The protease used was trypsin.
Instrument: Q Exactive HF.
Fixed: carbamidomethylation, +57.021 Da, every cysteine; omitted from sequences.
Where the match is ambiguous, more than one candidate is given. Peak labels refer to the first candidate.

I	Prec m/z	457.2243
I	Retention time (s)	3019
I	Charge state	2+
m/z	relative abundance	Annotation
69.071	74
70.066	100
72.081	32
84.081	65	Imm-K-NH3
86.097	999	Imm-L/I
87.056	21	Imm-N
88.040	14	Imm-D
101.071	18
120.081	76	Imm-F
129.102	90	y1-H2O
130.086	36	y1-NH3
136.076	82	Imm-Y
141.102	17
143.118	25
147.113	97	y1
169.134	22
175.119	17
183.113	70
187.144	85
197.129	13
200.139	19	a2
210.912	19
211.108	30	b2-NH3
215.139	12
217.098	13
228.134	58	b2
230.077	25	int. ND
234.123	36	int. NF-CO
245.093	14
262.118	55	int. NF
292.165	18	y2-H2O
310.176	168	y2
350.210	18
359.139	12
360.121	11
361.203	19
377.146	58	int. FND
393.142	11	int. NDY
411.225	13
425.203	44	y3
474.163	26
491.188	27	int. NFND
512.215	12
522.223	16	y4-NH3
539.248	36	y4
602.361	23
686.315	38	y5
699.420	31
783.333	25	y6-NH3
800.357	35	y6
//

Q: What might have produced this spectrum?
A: LNFNDYK, very high, 99%

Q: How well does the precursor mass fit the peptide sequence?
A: Expected m/z 457.2243; deviation -0.1 ppm.